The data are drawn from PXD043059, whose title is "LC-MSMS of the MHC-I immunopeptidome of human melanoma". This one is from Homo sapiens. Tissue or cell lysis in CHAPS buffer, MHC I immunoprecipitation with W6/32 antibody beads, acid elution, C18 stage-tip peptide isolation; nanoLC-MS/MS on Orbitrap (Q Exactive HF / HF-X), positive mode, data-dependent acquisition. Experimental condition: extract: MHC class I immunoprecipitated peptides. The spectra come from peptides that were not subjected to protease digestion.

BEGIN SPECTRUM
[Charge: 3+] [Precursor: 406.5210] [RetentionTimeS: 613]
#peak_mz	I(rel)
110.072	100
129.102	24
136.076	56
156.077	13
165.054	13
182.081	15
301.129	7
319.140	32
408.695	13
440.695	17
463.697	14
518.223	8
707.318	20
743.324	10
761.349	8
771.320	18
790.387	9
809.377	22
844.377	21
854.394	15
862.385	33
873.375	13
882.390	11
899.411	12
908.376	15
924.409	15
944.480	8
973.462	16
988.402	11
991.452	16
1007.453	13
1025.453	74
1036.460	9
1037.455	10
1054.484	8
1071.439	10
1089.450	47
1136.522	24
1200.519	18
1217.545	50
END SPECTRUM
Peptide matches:
#1 KTDM[Oxidation]NRHHY - secure
Formula: C50H76N18O16S
Precursor mass error: +0.4 ppm
Backbone bonds with an ion: 5 of 8
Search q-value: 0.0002
Protein: Calsyntenin-1 (CLSTN1, O94985)
Protein positions: 410-418
Organism: Homo sapiens
Neutral mass: 1216.541 Da
Fragment ions:
182.081  y1
319.140  y2
873.375  y6
988.402  y7
1089.450  y8
899.411  b7
301.129  y2-18
809.377  y6-64
924.409  y7-64
1025.453  y8-64
1071.439  y8-18
882.390  b7-17
1217.545  precursor
110.072  H immonium
136.076  Y immonium